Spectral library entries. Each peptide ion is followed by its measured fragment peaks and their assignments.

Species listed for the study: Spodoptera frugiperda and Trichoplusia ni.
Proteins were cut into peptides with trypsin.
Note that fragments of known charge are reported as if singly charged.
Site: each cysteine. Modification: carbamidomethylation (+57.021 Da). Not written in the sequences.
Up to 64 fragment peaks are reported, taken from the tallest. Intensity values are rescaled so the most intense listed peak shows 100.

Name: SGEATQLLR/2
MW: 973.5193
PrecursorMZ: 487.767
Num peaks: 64
129.10 14
130.05 2
130.09 3
145.06 25 b2
147.11 13
159.08 3 int GE-CO
173.09 3 int AT
175.12 18 y1
178.24 3
183.08 2 int EA-H2O
186.12 11
187.07 13 int GE
201.09 7 int EA
214.12 4
216.10 2
226.08 8
230.11 5 int TQ
234.14 2
244.09 6
246.11 4 a3
246.18 2
256.09 2 b3-H2O
256.13 3
274.10 31 b3
274.14 3
288.20 13 y2
299.14 2
311.17 3
317.22 2
339.17 7
342.21 5 y6-H2O^2
345.14 2 b4
393.21 9
394.17 2
401.29 22 y3
418.27 3
428.18 2 b5-H2O
503.29 5
511.34 2 y4-H2O
512.32 2 y4-NH3
519.31 32
529.35 27 y4
561.25 5
602.37 3
603.37 5
618.39 17
630.39 77 y5
660.32 2
683.42 10 y6-H2O
701.43 100 y6
714.40 5
717.40 2
731.46 7
732.41 10
733.42 2
788.43 5
812.46 9 y7-H2O
827.48 4
830.47 24 y7
845.50 17
875.46 3
887.50 13 y8
956.57 6
973.60 16
Chance of being right: 0.99

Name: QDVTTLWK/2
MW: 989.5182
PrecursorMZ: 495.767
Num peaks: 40
120.08 5
120.65 3
129.10 8 y1-H2O
130.09 11 y1-NH3
132.18 5
135.02 4
136.08 23
144.63 5
146.06 5
147.11 45 y1
147.15 4
154.80 4
159.09 36 imm(W)
159.62 5
181.06 6
209.14 6
240.13 11
244.09 10 b2
246.10 10
284.16 6
288.17 7
298.14 9
333.19 64 y2
400.40 6
409.18 33
427.18 12 b4-NH3
446.28 28 y3
478.26 6
486.76 65 precursor-H2O^2
487.26 36 precursor-NH3^2
492.21 11
510.23 11
522.27 6
547.32 51 y4
622.32 19
640.34 9 b6-H2O
648.37 100 y5
718.42 20
747.44 12 y6
862.48 18 y7
Chance of being right: 0.99

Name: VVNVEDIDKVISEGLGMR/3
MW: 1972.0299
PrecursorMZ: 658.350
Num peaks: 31
129.10 4
158.09 3 y1-NH3
171.15 62 a2
175.12 13 y1
186.12 16 int VN-CO
199.14 25 b2
214.12 20 int VN
214.33 3
230.71 4
244.13 4 int DK
283.13 4
313.19 23 b3
334.21 4
363.18 5 y3
458.19 5
533.29 19 y5
717.88 6
749.36 74 y7
830.95 11
831.44 12
862.45 50 y8
879.44 6 y16-NH3^2
888.95 27
913.48 6
961.52 46 y9
1089.60 15 y10
1164.28 4
1204.63 33 y11
1433.73 8
1561.80 48 y14
1774.91 100 y16
Chance of being right: 0.99

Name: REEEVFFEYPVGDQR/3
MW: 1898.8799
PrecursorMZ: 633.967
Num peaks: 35
120.08 22 imm(F)
136.08 28 imm(Y)
169.13 5 int PV-CO
175.12 2 y1
197.13 2 int PV
249.12 1 int FE-CO
261.12 1 int YP
267.15 2
277.12 6 int FE
286.15 2 b2
303.18 28 y2
369.18 4 int PVGD
415.20 1 b3
424.19 1 int FFE
475.23 14 y4
544.24 7 b4
574.29 14 y5
615.31 2 a5
643.30 20 b5
653.33 1 y6-H2O
654.32 3 y6-NH3
671.35 100 y6
762.38 8 a6
790.37 48 b6
834.41 24 y7
909.45 7 a7
937.44 23 b7
945.45 2 y8-H2O
963.46 9 y8
1038.49 15 a8
1049.45 1
1066.49 77 b8
1110.52 4 y9
1201.55 7 a9
1229.55 17 b9
Chance of being right: 0.99

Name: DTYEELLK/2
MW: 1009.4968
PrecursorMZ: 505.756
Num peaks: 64
126.05 2
129.07 2
129.10 6 y1-H2O
130.09 7 y1-NH3
136.08 36 imm(Y)
144.07 33
147.11 16 y1
149.04 16
150.05 2
151.04 4
167.06 8
169.05 1
171.08 6
175.12 2
178.24 4
189.09 51 a2
199.07 6 b2-H2O
217.08 17 b2
237.12 9 int TY-CO
239.10 2
243.13 2 int EL
247.11 6 int TY-H2O
259.09 4 int EE
260.20 18 y2
265.12 9 int TY
275.10 2 int YE-H2O
281.05 8
283.05 9
293.11 11 int YE
299.06 31
301.06 35
334.14 5
344.98 5
346.97 10
354.17 1 int EEL-H2O
359.03 1
360.03 2
360.19 1
361.03 7
362.14 4 b3-H2O
372.17 9 int EEL
373.28 10 y3
400.99 6
416.04 2
417.03 25
419.00 8
422.16 19 int YEE
473.75 2
484.31 2 y4-H2O
488.25 1
496.75 2 precursor-H2O^2
502.32 19 y4
509.19 1
535.24 10 int YEEL
548.32 1
613.36 11 y5-H2O
620.22 2 b5-H2O
620.33 1
631.37 52 y5
733.31 2 b6-H2O
758.42 1
776.42 2 y6-H2O
794.43 100 y6
895.48 2 y7
Chance of being right: 0.99